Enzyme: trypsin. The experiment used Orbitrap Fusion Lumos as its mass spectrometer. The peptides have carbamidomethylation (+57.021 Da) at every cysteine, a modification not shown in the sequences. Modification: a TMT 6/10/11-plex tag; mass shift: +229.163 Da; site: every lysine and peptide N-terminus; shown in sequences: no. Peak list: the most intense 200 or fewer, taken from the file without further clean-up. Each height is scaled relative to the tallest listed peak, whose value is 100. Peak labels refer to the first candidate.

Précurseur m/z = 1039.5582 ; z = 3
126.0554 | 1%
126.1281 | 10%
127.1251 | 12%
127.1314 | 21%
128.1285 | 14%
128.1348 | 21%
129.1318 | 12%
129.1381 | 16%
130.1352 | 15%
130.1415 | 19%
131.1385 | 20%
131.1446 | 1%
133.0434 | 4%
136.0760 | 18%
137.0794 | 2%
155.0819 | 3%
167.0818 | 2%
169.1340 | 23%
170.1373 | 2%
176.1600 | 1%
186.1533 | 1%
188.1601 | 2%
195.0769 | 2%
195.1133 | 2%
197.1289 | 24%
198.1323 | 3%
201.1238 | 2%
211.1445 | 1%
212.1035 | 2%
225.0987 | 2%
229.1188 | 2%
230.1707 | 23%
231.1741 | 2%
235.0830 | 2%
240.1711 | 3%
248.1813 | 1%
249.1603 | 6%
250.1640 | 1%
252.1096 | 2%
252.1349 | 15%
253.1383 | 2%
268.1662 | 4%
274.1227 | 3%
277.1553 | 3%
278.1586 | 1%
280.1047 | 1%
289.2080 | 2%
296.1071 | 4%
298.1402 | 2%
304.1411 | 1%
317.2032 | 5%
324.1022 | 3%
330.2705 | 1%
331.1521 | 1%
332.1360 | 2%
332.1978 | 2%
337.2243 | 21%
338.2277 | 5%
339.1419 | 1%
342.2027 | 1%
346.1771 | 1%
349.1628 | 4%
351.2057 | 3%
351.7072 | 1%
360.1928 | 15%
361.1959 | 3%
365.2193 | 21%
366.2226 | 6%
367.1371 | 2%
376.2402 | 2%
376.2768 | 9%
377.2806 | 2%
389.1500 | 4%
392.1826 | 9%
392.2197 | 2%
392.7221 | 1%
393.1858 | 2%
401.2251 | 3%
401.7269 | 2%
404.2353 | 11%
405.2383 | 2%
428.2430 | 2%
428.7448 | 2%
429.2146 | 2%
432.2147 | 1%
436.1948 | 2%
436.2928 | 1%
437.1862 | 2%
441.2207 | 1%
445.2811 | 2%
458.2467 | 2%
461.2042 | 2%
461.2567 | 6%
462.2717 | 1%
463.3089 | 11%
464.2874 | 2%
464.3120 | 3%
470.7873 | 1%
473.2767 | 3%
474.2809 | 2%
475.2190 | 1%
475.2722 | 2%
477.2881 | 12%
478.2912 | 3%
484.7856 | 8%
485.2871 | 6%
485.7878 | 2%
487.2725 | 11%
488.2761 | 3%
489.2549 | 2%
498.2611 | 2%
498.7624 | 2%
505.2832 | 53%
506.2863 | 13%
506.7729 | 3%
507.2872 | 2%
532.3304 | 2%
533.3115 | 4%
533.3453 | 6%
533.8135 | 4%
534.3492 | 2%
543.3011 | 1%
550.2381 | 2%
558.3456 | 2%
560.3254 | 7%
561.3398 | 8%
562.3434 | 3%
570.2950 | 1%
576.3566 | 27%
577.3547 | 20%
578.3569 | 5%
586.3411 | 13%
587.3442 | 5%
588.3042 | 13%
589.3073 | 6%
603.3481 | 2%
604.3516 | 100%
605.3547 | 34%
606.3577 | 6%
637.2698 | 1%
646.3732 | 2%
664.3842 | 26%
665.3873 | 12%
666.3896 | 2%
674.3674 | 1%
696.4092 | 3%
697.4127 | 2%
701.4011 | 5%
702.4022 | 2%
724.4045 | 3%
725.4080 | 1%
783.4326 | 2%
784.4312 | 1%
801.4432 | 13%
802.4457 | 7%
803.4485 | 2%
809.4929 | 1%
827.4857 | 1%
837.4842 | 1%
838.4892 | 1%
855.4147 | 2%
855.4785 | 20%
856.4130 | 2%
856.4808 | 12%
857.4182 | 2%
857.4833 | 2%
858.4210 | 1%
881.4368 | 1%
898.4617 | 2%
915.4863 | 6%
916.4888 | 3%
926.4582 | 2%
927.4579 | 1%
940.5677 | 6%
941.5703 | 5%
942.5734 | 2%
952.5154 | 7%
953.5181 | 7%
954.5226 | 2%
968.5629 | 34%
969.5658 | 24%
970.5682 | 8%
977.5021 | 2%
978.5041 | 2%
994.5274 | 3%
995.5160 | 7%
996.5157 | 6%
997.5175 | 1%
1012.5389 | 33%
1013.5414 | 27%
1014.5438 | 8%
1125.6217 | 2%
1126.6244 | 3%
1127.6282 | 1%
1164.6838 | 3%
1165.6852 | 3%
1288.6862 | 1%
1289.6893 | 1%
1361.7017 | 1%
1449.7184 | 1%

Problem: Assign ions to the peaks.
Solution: 126.1281 reporter ion; 127.1251 reporter ion; 127.1314 reporter ion; 128.1285 reporter ion; 128.1348 reporter ion; 129.1318 reporter ion; 129.1381 reporter ion; 130.1352 reporter ion; 130.1415 reporter ion; 131.1385 reporter ion; 131.1446 reporter ion; 133.0434 imm. C(cam); 136.0760 imm. Y; 137.0794 imm. Y 13C; 155.0819 int(PG); 169.1340 int(VP-CO); 170.1373 int(VP-CO) 13C; 195.1133 int(PP); 197.1289 int(VP); 198.1323 int(VP) 13C; 201.1238 int(TV); 211.1445 int(LP); 212.1035 int(PN); 225.0987 int(HS); 229.1188 int(LD); 230.1707 intact tag; 231.1741 intact tag 13C; 249.1603 int(YL-CO); 250.1640 int(YL-CO) 13C; 252.1096 int(NH); 252.1349 int(PPG); 253.1383 int(PPG) 13C; 268.1662 int(PGL); 274.1227 int(LC); 277.1553 int(YL); 278.1586 int(YL) 13C; 289.2080 a1; 296.1071 int(CY-CO); 317.2032 b1; 324.1022 int(CY); 339.1419 int(NHS); 342.2027 int(LDL); 349.1628 int(PNH); 351.2057 int(VPPG); 360.1928 int(PVY); 361.1959 int(PVY) 13C; 365.2193 int(PPGL); 366.2226 int(PPGL) 13C; 376.2402 a2; 376.2768 y1; 377.2806 y1 13C; 389.1500 int(DLC); 392.1826 int(YLD); 392.2197 y5-H2O++; 392.7221 y5-H2O++ 13C; 393.1858 int(YLD) 13C; 401.2251 y5++; 401.7269 y5++ 13C; 404.2353 b2; 405.2383 b2 13C; 436.1948 int(PNHS); 437.1862 int(LCY); 458.2467 y6++; 462.2717 int(PPGLP); 463.3089 y2; 464.2874 int(PGLPV); 464.3120 y2 13C; 473.2767 int(LPVY); 474.2809 int(LPVY) 13C; 477.2881 a3; 478.2912 a3 13C; 487.2725 b3-H2O; 488.2761 b3-H2O 13C; 498.2611 y7-NH3++; 498.7624 y7-NH3++ 13C; 505.2832 b3; 506.2863 b3 13C; 506.7729 y7++; 507.2872 b3 13C2; 550.2381 int(PNHSN); 560.3254 y3-NH3; 561.3398 int(PPGLPV); 562.3434 int(PPGLPV) 13C; 576.3566 a4; 577.3547 a4 13C; 578.3569 a4 13C2; 586.3411 b4-H2O; 587.3442 b4-H2O 13C; 588.3042 int(PVYLD); 589.3073 int(PVYLD) 13C; 604.3516 b4; 605.3547 b4 13C; 606.3577 b4 13C2; 637.2698 int(PNHSNS); 646.3732 y4-H2O; 664.3842 y4; 665.3873 y4 13C; 666.3896 y4 13C2; 701.4011 b5; 702.4022 b5 13C; 783.4326 y5-H2O; 784.4312 y5-H2O 13C; 801.4432 y5; 802.4457 y5 13C; 803.4485 y5 13C2; 827.4857 a7; 855.4785 b7; 856.4808 b7 13C; 857.4833 b7 13C2; 898.4617 y6-NH3; 915.4863 y6; 916.4888 y6 13C; 940.5677 a8; 941.5703 a8 13C; 942.5734 a8 13C2; 968.5629 b8; 969.5658 b8 13C; 970.5682 b8 13C2; 994.5274 y7-H2O; 995.5160 y7-NH3; 996.5157 y7-NH3 13C; 997.5175 y7-NH3 13C2; 1012.5389 y7; 1013.5414 y7 13C; 1014.5438 y7 13C2; 1125.6217 y8; 1126.6244 y8 13C; 1127.6282 y8 13C2; 1164.6838 b10; 1165.6852 b10 13C; 1288.6862 y9; 1289.6893 y9 13C

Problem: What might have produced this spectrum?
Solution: SSTVPPGLPVYLDLCYIPNHSNSK
Confidence: 99%